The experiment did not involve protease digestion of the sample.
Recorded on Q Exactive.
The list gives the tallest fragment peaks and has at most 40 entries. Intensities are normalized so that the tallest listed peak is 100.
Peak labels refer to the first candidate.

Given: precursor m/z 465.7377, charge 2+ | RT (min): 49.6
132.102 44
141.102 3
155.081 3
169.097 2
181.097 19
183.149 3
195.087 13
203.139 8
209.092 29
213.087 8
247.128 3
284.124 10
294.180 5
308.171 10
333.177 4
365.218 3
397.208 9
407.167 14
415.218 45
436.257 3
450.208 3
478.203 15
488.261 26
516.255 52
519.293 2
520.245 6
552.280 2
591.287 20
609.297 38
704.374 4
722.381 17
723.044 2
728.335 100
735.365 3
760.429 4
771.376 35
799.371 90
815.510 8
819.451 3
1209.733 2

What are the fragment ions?
| m/z | ion |
|---|---|
| 132.102 | y1 |
| 181.097 | a2 |
| 195.087 | internal GH |
| 203.139 | y2 |
| 209.092 | b2 |
| 213.087 | internal PD |
| 284.124 | internal PDA |
| 294.180 | a3 |
| 308.171 | internal IGH |
| 397.208 | y4-H2O |
| 407.167 | internal GHPD |
| 415.218 | y4 |
| 488.261 | a5 |
| 516.255 | b5 |
| 552.280 | y5 |
| 591.287 | y6-H2O |
| 609.297 | y6 |
| 704.374 | y7-H2O |
| 722.381 | y7 |
| 728.335 | b7 |
| 771.376 | a8 |
| 799.371 | b8 |

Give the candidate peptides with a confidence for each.
[Gln->pyro-Glu]-QPIGHPDAL (almost certain)

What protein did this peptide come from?
POLG alternative reading frame (POLGARF, A0A3B3IS91), residues 90 to 98.